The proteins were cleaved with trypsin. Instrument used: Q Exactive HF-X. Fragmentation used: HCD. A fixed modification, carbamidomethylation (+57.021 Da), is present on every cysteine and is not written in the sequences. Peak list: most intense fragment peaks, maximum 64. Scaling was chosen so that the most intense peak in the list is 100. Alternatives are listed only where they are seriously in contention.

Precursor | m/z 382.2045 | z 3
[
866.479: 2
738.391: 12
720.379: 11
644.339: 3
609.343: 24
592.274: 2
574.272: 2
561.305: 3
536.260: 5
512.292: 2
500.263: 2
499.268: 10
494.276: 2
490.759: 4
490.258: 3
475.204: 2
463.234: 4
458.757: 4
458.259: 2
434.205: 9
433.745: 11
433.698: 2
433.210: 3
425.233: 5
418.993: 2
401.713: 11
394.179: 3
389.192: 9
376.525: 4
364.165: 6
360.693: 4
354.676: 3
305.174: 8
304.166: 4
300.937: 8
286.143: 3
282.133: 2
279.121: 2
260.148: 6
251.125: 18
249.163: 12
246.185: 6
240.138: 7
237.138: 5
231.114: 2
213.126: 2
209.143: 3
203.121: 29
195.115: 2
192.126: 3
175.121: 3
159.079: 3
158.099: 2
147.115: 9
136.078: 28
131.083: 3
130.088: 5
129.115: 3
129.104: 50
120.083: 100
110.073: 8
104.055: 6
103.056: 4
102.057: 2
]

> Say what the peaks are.
* 147.115 = y1+
* 246.185 = y2+
* 192.126 = y3++
* 512.292 = y4+
* 609.343 = y5+
* 305.174 = y5++
* 738.391 = y6+
* 866.479 = y7+
* 433.745 = y7++
* 499.268 = y8++
* 279.121 = b2+
* 536.260 = b4+
* 129.104 = y1-H2O+
* 130.088 = y1-NH3+
* 494.276 = y4-H2O+
* 720.379 = y6-H2O+
* 360.693 = y6-H2O++
* 425.233 = y7-NH3++
* 490.258 = y8-H2O++
* 490.759 = y8-NH3++
* 251.125 = a2+
* 376.525 = prec-NH3+++
* 209.143 = int(HV-CO)
* 237.138 = int(HV)
* 260.148 = int(MK)
* 364.165 = int(PEH)
* 389.192 = int(MKE)
* 463.234 = int(PEHV)
* 102.057 = Imm-E
* 104.055 = Imm-M
* 110.073 = Imm-H
* 120.083 = Imm-F

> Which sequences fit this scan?
FMKEPEHVK 0.99